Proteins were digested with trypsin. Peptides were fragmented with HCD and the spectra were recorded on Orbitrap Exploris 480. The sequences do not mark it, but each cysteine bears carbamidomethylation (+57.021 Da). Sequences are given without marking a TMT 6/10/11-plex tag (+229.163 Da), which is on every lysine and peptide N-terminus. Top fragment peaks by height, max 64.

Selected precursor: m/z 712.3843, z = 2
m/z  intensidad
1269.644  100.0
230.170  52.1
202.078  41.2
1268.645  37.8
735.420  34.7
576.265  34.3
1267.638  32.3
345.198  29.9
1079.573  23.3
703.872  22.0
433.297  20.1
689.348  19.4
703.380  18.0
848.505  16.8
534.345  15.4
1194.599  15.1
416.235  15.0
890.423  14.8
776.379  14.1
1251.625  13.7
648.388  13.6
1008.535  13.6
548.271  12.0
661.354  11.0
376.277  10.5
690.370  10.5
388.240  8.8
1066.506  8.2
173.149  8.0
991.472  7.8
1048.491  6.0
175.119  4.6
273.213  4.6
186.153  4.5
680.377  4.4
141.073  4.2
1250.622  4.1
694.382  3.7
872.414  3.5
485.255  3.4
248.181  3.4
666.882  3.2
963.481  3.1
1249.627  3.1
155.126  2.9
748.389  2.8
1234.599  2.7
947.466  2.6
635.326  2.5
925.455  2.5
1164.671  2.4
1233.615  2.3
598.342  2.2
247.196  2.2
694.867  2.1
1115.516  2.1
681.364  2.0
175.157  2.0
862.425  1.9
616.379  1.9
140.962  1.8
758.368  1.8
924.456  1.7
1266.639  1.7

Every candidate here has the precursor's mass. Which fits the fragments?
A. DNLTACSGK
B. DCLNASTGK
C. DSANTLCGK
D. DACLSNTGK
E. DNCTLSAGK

Candidate D: DACLSNTGK. The counts of b and y ions that match are 6 for A, 8 for B, 6 for C, 16 for D and 6 for E.

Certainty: 99%
Assigned peaks:
| m/z | ion |
|---|---|
| 376.277 | y1 |
| 433.297 | y2 |
| 534.345 | y3 |
| 648.388 | y4 |
| 735.420 | y5 |
| 848.505 | y6 |
| 1008.535 | y7 |
| 1079.573 | y8 |
| 345.198 | b1 |
| 416.235 | b2 |
| 576.265 | b3 |
| 689.348 | b4 |
| 776.379 | b5 |
| 890.423 | b6 |
| 991.472 | b7 |
| 1048.491 | b8 |
| 758.368 | b5-H2O |
| 872.414 | b6-H2O |
| 388.240 | a2 |
| 548.271 | a3 |
| 661.354 | a4 |
| 748.389 | a5 |
| 862.425 | a6 |
| 963.481 | a7 |
| 703.380 | precursor-H2O++ |
| 703.872 | precursor-NH3++ |
| 230.170 | tag ion |